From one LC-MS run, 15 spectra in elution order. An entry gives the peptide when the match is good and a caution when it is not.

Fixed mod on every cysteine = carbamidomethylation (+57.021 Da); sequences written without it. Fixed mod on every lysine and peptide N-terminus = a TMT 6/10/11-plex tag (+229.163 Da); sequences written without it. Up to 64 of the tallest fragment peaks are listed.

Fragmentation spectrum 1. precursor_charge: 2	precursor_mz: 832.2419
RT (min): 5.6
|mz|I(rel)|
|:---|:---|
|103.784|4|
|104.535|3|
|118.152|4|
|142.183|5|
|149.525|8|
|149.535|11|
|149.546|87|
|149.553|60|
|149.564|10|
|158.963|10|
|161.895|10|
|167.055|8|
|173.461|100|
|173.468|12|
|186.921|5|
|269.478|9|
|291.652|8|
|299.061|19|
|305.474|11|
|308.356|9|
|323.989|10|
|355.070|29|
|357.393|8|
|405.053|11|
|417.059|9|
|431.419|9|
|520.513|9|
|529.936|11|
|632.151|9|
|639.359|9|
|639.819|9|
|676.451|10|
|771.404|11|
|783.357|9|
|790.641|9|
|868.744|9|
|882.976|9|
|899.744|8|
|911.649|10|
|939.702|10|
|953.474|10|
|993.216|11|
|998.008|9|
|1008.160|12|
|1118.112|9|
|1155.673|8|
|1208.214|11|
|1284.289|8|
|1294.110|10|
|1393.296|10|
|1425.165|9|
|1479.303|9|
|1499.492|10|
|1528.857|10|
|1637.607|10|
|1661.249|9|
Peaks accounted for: no assignments
Match: unknown

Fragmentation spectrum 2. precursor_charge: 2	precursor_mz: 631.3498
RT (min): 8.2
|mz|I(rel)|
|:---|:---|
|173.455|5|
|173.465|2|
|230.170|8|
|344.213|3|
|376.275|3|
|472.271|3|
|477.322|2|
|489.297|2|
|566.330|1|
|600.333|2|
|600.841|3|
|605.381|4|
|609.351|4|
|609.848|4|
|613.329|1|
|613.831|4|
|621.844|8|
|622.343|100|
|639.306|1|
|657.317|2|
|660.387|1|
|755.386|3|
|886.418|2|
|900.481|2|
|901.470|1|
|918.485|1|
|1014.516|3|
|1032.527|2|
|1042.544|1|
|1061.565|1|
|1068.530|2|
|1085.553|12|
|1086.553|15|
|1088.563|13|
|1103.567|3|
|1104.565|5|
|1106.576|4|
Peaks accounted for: whole tag at 230.170; b2 at 344.213; y1 at 376.275; b3 at 472.271; b4 at 600.333; p-H2O++ at 622.343; b8 at 886.418; y7-H2O at 900.481; y7 at 918.485
Match: GGQQGGGDK
Certainty: 0.40
Competing matches: something else (prob. 0.60)

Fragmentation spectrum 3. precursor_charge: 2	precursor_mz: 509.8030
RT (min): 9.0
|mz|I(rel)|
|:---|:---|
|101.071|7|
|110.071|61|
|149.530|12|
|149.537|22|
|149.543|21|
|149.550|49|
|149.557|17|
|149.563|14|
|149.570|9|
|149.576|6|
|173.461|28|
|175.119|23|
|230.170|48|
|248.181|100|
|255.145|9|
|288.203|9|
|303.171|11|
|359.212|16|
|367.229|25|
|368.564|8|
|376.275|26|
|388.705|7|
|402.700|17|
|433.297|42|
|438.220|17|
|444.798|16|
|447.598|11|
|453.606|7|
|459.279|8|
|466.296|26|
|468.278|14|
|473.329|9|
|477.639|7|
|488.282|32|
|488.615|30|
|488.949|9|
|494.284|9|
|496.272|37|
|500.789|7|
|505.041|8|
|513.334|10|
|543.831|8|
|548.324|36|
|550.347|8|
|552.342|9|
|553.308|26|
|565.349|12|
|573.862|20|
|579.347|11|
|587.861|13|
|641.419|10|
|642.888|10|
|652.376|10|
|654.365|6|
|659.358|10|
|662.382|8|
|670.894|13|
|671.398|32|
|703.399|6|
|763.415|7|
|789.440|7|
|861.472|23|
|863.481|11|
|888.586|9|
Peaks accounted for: immonium H at 110.071; y1 at 175.119; whole tag at 230.170; y2-NH3 at 255.145; b1 at 367.229; b2 at 466.296; y5 at 553.308; y6 at 652.376
Match: HVPPSPR
Certainty: 0.35
Competing matches: something else (prob. 0.65)

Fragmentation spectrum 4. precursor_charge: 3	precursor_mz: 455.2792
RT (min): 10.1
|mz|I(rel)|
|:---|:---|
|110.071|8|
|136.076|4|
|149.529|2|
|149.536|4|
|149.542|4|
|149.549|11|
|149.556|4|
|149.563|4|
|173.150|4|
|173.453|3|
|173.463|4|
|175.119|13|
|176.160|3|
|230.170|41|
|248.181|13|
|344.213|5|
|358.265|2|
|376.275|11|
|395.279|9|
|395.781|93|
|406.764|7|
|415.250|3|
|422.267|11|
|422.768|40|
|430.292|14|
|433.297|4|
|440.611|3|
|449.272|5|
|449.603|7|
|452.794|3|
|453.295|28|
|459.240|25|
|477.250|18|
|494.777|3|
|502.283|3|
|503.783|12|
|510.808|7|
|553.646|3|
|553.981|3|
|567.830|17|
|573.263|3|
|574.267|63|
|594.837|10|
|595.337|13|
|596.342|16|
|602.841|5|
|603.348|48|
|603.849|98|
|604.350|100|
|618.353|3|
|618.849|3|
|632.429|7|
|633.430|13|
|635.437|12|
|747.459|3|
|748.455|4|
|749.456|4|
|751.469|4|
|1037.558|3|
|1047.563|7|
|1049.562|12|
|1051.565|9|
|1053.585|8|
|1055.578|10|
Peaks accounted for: no assignments
Match: unknown

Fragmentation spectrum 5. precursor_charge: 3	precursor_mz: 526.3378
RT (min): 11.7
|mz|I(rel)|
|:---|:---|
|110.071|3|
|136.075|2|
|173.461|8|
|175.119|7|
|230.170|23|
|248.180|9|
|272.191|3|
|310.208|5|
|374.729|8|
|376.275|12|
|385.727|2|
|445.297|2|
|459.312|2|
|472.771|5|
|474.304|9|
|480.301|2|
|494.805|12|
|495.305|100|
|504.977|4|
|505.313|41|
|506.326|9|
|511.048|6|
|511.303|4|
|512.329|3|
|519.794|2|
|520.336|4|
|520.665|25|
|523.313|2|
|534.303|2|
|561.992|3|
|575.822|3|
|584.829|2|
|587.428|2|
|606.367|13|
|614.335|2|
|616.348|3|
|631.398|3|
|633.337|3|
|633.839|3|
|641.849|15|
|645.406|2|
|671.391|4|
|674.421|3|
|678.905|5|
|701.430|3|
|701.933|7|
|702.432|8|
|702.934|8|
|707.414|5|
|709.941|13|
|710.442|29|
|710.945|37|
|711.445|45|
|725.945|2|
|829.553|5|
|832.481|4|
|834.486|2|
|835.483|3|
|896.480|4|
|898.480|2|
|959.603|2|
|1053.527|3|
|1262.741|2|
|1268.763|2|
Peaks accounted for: y1 at 175.119; whole tag at 230.170; y3++ at 310.208; y4++ at 374.729; p-H2O+++ at 520.336; p-NH3+++ at 520.665; b5++ at 523.313; b1 at 587.428; b3 at 829.553
Match: KLEESKR
Certainty: 0.65
Competing matches: something else (prob. 0.35)

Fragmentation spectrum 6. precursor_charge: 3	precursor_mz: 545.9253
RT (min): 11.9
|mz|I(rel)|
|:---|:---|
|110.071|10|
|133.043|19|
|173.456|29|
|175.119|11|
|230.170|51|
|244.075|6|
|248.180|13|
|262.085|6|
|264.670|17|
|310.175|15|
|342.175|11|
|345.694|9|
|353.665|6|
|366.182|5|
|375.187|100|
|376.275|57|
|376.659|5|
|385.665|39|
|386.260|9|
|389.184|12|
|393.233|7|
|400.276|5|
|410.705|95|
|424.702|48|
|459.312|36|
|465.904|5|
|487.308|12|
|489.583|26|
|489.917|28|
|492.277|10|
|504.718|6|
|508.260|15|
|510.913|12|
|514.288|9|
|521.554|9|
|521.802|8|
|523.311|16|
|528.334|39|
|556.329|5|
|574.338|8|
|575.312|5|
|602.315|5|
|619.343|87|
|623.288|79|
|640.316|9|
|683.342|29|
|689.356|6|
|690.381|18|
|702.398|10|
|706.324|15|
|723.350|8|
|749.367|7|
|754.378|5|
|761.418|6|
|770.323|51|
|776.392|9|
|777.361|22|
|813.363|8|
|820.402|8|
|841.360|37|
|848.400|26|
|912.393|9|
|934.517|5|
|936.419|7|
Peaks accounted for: no assignments
Match: unknown

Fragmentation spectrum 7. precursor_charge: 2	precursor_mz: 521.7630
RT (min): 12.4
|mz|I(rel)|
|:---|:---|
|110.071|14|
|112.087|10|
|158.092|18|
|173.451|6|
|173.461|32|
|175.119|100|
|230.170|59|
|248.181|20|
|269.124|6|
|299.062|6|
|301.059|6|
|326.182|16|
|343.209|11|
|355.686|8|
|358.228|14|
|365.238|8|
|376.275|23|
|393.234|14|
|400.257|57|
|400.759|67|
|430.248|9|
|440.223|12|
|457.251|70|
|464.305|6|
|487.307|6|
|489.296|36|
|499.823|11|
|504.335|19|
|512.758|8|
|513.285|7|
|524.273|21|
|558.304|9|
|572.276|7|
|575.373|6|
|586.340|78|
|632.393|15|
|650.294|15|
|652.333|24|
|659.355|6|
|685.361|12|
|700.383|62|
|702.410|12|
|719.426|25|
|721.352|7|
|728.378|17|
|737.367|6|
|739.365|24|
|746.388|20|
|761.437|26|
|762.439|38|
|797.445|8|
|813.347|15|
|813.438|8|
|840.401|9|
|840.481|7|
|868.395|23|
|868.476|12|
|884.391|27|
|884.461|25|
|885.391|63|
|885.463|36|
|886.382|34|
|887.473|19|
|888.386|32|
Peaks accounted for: no assignments
Match: unassigned
Part of the spectrum fits: QLDNPAR, 2+, precursor 521.79. Ions: y1 at 175.119; y3 at 343.209; y4 at 457.251; y5 at 572.276; b3 at 586.340; y6 at 685.361; b4 at 700.383; b6 at 868.476

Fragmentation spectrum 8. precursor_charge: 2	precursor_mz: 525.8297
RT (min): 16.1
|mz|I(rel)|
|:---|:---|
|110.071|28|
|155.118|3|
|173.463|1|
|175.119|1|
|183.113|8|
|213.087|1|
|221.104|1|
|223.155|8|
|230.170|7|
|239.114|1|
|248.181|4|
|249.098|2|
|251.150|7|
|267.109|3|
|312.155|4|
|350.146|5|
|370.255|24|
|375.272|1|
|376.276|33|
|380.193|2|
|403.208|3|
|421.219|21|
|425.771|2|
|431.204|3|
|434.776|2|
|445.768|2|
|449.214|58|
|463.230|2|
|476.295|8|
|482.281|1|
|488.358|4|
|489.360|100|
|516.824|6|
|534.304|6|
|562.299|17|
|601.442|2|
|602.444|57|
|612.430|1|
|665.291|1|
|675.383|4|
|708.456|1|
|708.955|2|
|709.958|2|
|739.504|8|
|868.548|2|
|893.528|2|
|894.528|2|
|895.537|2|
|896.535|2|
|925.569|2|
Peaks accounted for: no assignments
Match: not identified

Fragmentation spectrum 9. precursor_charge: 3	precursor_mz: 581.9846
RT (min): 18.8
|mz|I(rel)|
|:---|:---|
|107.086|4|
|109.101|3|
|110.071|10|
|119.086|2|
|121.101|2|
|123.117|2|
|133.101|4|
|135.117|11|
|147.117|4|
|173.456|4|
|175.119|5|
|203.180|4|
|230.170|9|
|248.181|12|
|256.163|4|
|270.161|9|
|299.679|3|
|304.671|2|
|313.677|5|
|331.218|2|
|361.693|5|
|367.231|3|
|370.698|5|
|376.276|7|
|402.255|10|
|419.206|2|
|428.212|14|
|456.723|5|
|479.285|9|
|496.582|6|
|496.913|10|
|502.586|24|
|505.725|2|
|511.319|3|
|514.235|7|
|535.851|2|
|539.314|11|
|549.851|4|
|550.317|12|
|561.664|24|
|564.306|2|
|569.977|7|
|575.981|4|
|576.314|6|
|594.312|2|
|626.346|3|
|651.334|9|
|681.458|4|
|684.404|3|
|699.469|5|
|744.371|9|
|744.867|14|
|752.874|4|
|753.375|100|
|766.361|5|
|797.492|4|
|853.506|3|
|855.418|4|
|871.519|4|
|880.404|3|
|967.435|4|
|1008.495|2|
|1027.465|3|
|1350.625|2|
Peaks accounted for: no assignments
Match: no peptide assigned

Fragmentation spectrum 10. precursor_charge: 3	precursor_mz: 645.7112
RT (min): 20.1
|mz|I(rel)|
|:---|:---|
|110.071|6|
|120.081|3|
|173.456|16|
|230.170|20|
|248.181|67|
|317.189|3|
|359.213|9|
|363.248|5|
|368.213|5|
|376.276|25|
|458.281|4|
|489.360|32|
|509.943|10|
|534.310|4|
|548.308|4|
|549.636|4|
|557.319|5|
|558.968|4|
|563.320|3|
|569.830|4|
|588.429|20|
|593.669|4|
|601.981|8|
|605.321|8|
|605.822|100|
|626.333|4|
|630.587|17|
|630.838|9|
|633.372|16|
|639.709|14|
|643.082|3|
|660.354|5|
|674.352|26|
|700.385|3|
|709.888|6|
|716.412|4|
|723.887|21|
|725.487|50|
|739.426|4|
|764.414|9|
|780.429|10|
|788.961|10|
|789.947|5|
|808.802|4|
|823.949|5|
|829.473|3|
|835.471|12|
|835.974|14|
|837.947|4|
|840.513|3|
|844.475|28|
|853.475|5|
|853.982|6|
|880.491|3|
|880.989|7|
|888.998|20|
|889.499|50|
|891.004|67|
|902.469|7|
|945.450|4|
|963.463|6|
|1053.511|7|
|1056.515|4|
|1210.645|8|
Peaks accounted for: no assignments
Match: not identified

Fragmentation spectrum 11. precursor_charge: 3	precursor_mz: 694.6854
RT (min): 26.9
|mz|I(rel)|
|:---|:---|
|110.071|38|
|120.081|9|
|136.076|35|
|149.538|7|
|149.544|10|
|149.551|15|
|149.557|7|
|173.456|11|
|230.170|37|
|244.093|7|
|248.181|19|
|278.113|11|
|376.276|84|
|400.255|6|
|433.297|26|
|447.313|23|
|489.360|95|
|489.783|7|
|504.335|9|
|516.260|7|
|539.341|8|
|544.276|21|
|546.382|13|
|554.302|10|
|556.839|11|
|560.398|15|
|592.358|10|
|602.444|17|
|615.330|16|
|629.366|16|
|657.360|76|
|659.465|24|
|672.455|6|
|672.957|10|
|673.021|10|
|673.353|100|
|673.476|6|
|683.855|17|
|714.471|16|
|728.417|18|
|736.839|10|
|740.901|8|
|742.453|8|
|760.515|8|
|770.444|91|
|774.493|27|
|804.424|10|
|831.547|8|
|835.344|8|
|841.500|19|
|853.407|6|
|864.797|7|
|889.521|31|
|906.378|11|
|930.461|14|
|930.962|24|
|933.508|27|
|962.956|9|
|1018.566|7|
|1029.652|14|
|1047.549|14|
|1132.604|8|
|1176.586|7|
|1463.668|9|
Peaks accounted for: no assignments
Match: no reliable match
Part of the spectrum fits: DGNVLLHEMQIQHPTASLIAK, 4+, precursor 694.14. Ions: y1 at 376.276; y2 at 447.313; b3 at 516.260; y3 at 560.398; b4 at 615.330; y4 at 673.476; b5 at 728.417; y5 at 760.515; y6 at 831.547; b6 at 841.500; y8 at 1029.652

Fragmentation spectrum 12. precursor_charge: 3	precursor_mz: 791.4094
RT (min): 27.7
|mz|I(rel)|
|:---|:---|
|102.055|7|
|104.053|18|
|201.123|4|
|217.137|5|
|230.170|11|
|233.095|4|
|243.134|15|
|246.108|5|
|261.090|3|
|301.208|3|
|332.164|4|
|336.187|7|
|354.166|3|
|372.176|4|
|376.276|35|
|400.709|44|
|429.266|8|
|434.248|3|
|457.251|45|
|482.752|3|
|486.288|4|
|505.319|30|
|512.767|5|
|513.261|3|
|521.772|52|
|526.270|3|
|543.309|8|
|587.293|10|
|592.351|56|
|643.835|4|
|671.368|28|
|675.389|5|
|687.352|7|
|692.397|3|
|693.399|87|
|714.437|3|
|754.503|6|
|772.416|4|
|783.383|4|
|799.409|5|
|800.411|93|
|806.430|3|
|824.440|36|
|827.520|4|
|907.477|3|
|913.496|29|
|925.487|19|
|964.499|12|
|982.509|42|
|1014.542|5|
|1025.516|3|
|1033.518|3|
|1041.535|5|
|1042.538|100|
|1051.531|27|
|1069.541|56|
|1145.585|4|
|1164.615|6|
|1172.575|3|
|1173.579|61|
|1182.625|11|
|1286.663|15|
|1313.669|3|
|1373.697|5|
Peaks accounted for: no assignments
Match: no confident match

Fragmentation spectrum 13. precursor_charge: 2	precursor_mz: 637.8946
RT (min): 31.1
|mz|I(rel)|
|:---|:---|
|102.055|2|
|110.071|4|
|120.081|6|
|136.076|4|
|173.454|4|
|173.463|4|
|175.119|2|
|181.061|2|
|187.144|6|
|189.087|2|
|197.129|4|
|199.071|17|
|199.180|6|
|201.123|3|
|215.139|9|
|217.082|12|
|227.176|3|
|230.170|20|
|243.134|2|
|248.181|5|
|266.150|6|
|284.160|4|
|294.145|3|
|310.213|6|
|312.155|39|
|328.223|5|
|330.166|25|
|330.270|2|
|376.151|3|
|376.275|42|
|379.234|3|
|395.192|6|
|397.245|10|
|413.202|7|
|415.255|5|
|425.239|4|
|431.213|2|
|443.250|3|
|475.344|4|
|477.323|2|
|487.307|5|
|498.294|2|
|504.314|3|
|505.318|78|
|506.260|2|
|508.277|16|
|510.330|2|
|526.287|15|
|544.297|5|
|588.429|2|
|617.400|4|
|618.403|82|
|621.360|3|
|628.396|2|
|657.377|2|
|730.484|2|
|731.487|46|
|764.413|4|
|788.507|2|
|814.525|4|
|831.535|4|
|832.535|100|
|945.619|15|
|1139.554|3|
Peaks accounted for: no assignments
Match: unknown

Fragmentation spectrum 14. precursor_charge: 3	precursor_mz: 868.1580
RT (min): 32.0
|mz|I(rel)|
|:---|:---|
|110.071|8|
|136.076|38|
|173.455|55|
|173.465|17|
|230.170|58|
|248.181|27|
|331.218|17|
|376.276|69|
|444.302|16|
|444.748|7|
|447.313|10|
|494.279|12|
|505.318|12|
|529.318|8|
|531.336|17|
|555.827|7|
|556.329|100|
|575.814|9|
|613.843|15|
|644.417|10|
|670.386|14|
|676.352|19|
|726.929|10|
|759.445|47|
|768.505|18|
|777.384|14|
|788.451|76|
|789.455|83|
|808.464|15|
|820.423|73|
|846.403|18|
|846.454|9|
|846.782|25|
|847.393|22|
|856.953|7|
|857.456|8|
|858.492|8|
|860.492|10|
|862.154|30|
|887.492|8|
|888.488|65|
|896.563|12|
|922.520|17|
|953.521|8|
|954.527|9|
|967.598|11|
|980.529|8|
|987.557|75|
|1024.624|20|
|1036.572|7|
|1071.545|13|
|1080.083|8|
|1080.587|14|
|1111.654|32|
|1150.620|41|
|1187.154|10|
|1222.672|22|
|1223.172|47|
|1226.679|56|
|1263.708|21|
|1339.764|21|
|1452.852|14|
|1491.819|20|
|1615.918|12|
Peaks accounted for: whole tag at 230.170; b1 at 331.218; y1 at 376.276; b2 at 444.302; y2 at 505.318; b4 at 644.417; p-H2O+++ at 862.154; b6 at 922.520; y14++ at 1080.083; y14++ 13C at 1080.587
Match: TLTVMFVDERKTMSEK
Certainty: 0.75
Competing matches: something else (prob. 0.25)

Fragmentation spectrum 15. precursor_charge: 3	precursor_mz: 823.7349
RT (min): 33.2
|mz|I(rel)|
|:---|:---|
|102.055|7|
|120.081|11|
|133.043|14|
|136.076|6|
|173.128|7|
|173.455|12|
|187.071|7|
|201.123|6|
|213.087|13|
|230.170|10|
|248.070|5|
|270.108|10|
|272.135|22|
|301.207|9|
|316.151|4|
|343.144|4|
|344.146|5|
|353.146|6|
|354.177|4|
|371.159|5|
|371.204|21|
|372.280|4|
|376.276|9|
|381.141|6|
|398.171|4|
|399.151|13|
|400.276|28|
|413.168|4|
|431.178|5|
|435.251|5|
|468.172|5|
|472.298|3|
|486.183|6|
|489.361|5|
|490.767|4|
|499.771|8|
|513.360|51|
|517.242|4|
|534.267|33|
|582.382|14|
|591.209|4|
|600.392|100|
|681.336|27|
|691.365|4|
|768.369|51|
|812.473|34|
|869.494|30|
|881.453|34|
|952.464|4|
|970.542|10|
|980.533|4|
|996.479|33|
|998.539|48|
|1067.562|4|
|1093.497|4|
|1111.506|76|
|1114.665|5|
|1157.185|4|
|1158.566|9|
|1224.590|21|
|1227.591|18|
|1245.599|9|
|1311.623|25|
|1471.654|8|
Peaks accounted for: no assignments
Match: no confident match

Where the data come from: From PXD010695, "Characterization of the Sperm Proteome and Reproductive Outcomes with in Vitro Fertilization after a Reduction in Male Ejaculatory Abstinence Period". Derived from Homo sapiens. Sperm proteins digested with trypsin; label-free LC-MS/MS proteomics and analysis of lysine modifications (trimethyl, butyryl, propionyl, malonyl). Sample details: material: sperm from semen; clinical group: normal. Proteins were digested with trypsin. For these measurements the instrument was Orbitrap Fusion and fragmentation was done by HCD.